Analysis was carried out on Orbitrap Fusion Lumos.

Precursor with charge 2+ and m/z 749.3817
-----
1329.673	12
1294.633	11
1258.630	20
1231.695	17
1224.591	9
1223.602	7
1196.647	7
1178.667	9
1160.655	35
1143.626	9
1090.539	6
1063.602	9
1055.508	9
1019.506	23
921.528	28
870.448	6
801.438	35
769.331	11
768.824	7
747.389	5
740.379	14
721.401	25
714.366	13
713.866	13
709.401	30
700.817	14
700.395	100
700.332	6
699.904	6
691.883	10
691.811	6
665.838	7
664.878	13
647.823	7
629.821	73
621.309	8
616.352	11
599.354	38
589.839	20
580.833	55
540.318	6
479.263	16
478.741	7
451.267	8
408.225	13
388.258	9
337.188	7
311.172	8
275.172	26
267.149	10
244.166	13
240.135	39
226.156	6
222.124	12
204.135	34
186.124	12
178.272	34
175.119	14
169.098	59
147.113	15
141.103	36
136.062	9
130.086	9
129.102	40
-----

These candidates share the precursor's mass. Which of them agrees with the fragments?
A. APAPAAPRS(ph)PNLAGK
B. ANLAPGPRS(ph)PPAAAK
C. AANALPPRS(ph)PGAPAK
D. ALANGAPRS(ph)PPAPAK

A.

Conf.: 99%
Peak identities:
* 700.40 = precursor-H3PO4++
* 629.82 = y12++
* 169.10 = b2
* 580.83 = y12-H3PO4++
* 129.10 = y1-H2O
* 240.14 = b3
* 599.35 = y6
* 141.10 = a2
* 801.44 = b9-H3PO4
* 1160.66 = y12-H3PO4
* 204.14 = y2
* 921.53 = y9-H3PO4
* 275.17 = y3
* 1019.51 = y9
* 1258.63 = y12
* 1231.70 = y13-H3PO4
* 479.26 = b6
* 147.11 = y1
* 740.38 = precursor-H2O++
* 714.37 = y14++ M+1
* 664.88 = y14-H3PO4++
* 408.23 = b5
* 713.87 = y14++
* 186.12 = y2-H2O
* 222.12 = b3-H2O
* 1329.67 = y13
* 1294.63 = b13
* 616.35 = y13-H3PO4++
* 1224.59 = b12 M+1
* 388.26 = y4
* 1063.60 = y11-H3PO4
* 130.09 = y1-NH3
* 621.31 = y12-NH3++
* 451.27 = a6
* 311.17 = int. APAA
* 647.82 = b13++
* 1223.60 = b12
* 1196.65 = b13-H3PO4
* 337.19 = b4
* 1090.54 = y10